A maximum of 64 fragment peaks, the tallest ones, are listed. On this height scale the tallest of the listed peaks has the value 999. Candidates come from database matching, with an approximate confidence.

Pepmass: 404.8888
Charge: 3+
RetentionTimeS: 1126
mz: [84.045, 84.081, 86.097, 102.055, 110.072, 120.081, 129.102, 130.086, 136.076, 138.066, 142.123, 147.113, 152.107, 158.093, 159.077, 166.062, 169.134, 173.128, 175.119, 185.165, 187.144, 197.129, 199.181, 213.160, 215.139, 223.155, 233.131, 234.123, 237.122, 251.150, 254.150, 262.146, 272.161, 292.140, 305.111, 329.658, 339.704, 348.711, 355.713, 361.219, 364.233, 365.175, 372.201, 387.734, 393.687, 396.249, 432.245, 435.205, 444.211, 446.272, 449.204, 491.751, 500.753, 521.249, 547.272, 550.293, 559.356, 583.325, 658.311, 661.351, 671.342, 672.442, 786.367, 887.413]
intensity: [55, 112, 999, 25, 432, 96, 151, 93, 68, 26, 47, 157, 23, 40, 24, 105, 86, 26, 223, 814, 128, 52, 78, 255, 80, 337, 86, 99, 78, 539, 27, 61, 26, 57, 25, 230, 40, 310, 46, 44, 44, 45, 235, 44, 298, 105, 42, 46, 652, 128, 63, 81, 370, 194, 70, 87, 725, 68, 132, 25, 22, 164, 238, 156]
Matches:
1. IVLTGAHC[+57.0215]VSR | 99%
Calculated monoisotopic mass: 1211.6445 Da; Precursor error: +0.1 ppm; Bonds covered: 8 of 10; Precursor neutral mass: 1211.645 Da; Order taken from the database: I1-V2, V9-S10
Peaks accounted for: y1 at 175.119; y3 at 361.219; y4 at 521.249; y5 at 658.311; y5^2 at 329.658; y6^2 at 365.175; y7 at 786.367; y7^2 at 393.687; y8 at 887.413; y8^2 at 444.211; y9^2 at 500.753; b2 at 213.160; y1-NH3 at 158.093; y8-H2O^2 at 435.205; y9-H2O^2 at 491.751; a2 at 185.165; internal TG at 159.077; internal LT-CO at 187.144; internal LT-H2O at 197.129; internal LT at 215.139; internal LTG-H2O at 254.150; internal LTG at 272.161; immonium L/I at 86.097; immonium H at 110.072

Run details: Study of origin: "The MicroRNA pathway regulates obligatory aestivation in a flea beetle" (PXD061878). Taxonomy: Psylliodes chrysocephalus. The proteins had been digested by trypsin. Data were collected with HCD fragmentation on Q Exactive.